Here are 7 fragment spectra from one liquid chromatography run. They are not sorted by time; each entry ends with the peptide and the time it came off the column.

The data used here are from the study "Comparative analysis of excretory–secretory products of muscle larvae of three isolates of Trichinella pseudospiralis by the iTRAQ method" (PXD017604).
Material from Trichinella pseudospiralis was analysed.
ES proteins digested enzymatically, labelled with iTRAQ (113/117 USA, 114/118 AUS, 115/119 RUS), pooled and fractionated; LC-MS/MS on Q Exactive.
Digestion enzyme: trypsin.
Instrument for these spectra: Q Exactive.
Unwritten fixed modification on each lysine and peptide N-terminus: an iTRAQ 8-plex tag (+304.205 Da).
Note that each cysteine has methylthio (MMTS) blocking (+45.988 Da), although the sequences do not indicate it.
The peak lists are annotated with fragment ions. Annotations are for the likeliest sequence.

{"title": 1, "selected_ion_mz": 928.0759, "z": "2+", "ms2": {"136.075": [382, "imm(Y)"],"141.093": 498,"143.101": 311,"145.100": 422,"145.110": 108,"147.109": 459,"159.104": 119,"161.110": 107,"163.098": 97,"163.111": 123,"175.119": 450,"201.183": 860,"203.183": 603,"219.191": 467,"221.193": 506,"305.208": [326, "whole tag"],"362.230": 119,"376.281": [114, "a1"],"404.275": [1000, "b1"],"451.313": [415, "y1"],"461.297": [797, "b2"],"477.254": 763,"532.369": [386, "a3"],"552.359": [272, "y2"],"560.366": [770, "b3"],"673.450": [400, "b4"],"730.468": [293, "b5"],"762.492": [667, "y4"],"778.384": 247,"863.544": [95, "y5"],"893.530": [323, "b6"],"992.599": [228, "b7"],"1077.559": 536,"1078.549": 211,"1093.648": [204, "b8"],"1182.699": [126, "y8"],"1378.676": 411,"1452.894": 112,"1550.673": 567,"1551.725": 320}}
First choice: VGVIGYVTPLTK (99%)
Eluted at 47.4 min

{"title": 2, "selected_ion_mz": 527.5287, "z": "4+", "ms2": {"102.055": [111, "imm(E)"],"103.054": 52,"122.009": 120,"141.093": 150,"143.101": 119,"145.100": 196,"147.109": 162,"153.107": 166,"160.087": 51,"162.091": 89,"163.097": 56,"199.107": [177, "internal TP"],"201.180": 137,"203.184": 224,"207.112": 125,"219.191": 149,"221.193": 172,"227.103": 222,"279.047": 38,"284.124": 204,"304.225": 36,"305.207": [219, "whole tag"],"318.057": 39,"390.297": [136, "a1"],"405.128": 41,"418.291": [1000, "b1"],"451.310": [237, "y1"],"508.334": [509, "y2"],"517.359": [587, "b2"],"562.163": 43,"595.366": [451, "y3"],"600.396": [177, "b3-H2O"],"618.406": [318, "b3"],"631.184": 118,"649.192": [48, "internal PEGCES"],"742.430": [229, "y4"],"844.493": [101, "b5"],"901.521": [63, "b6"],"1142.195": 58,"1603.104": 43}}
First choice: IVTPEGCESVFSGK (99%)
Eluted at 50.0 min

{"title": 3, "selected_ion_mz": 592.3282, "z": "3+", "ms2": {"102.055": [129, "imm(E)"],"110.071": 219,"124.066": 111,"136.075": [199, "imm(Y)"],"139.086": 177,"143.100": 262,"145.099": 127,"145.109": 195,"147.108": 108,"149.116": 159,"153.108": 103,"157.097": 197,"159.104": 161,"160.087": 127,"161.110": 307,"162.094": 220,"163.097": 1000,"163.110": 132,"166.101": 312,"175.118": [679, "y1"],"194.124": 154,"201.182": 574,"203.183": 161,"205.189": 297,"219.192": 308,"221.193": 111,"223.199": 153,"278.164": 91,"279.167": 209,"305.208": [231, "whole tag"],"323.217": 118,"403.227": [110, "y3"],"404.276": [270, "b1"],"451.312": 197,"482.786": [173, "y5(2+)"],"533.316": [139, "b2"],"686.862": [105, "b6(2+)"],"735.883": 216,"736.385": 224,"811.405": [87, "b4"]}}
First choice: VEYDKELDR (99%)
Eluted at 26.8 min

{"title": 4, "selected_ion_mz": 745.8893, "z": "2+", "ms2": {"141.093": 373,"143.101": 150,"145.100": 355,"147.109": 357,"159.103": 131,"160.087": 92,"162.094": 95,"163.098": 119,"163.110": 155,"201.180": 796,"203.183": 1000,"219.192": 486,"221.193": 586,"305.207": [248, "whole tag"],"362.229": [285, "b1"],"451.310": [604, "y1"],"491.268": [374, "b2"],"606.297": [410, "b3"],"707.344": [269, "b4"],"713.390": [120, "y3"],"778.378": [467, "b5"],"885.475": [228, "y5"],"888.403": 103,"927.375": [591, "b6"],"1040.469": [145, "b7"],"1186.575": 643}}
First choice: GEDTACIK (99%)
Eluted at 28.2 min

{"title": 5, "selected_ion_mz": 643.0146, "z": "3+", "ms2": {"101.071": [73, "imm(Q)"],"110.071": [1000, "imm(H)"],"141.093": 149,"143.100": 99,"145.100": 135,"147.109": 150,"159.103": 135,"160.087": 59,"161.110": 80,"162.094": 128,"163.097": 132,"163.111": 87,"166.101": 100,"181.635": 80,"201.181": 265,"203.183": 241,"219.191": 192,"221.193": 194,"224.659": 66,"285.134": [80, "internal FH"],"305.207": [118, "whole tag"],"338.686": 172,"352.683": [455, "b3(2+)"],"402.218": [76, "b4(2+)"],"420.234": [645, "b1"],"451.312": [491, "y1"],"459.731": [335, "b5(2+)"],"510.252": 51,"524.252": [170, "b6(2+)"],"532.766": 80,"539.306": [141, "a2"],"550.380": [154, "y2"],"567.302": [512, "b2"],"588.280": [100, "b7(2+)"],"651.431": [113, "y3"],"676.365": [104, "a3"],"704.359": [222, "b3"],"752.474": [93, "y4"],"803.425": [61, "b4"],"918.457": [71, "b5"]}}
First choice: DFHVDEQTTVK (99%)
Eluted at 28.3 min

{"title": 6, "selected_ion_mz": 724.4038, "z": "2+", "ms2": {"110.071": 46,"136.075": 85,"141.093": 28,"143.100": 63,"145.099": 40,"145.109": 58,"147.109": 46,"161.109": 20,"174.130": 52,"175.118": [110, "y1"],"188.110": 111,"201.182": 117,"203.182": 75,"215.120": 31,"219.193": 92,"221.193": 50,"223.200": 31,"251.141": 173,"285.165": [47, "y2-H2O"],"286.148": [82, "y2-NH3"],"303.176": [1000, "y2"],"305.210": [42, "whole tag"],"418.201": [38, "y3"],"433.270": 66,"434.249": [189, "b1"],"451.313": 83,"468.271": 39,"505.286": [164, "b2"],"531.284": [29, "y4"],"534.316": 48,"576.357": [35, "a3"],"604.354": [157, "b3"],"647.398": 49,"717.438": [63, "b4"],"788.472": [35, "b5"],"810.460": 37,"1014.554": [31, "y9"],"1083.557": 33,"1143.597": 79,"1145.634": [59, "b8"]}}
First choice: EAVIAELDQR (99%)
Eluted at 37.1 min

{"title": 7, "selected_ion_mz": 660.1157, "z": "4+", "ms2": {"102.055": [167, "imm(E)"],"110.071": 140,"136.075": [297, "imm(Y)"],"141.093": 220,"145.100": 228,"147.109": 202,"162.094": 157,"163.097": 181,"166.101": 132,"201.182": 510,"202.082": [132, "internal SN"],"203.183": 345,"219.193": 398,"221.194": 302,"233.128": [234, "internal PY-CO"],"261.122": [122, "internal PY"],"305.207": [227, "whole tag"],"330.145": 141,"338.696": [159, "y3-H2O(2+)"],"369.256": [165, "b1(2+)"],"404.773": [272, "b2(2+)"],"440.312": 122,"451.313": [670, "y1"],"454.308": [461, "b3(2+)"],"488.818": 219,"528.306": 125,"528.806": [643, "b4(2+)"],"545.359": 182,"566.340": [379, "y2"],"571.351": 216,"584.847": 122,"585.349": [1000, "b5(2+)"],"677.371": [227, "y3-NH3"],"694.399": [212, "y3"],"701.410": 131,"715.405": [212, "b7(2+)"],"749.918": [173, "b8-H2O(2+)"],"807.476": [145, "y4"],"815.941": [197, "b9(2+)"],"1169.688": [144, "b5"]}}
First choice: KAVCLPYSNAELQDK (99%)
Eluted at 39.3 min